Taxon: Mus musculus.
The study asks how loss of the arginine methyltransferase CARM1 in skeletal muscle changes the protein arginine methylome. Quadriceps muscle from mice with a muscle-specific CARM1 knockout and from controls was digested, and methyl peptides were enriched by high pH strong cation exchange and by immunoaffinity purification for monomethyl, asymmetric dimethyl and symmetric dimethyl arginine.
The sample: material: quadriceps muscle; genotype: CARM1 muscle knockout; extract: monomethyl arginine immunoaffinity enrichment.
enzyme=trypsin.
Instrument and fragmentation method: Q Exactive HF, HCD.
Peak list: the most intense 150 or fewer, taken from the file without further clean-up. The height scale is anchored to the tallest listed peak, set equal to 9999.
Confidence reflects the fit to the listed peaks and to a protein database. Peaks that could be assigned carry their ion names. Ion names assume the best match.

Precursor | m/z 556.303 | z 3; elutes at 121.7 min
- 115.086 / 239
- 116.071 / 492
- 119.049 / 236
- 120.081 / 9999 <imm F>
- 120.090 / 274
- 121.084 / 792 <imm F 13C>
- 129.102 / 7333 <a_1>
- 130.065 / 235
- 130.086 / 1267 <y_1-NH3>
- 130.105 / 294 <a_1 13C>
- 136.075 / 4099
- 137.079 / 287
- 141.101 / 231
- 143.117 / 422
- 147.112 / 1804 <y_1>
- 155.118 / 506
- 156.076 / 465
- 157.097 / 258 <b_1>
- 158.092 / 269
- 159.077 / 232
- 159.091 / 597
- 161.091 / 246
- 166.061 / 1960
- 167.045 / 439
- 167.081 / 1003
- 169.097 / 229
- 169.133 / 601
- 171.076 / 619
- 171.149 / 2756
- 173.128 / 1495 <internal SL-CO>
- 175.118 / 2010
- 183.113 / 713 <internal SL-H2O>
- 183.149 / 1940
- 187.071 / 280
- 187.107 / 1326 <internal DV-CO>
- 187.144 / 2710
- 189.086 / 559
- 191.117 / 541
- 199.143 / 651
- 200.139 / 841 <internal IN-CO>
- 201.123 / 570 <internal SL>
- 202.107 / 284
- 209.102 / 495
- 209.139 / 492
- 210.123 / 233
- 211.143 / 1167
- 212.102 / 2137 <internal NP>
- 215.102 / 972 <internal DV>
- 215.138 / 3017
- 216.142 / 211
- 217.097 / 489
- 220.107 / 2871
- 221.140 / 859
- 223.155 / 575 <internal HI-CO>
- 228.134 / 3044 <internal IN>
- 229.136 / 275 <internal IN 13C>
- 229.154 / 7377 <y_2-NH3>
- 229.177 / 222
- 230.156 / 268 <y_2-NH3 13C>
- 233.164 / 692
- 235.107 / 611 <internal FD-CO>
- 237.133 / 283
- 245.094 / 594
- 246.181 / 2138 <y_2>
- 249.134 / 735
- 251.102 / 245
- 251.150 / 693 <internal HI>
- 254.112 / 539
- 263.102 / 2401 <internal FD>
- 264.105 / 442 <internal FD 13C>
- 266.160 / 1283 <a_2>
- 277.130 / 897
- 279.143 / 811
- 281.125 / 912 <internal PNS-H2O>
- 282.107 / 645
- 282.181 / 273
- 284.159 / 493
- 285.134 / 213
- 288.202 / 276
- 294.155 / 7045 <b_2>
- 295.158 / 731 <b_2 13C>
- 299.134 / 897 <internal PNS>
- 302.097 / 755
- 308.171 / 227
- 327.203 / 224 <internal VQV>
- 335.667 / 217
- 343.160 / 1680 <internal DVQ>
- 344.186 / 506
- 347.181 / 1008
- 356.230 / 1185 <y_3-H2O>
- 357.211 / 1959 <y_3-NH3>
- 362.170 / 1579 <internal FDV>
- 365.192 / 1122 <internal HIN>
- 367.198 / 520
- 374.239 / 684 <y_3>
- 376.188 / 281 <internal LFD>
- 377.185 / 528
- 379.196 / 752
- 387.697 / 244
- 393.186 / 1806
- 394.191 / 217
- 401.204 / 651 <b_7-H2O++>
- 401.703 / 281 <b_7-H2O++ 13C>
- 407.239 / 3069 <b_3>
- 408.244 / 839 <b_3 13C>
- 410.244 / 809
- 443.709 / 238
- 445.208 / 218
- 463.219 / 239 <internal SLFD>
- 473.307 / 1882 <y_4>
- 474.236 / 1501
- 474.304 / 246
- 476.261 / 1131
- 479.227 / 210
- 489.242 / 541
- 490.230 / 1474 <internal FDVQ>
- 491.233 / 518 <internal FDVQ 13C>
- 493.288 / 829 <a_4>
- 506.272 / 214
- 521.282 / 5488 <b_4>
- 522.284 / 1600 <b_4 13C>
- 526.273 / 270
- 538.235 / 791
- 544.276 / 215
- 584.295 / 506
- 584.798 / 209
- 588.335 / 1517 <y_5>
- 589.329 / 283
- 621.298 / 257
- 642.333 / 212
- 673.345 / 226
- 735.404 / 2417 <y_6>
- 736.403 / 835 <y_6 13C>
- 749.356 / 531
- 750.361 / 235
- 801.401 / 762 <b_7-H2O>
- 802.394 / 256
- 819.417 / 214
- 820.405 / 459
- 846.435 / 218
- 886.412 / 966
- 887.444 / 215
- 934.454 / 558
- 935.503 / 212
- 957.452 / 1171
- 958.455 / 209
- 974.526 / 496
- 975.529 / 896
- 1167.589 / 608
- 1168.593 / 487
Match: (+57.02)-VHINPNSLFDVQVK
Reliability: 60%
Lower-ranked matches: VH(+57.02)INPNSLFDVQVK (15%)
The peaks do not settle the modification site.
Measured neutral mass: 1665.887 Da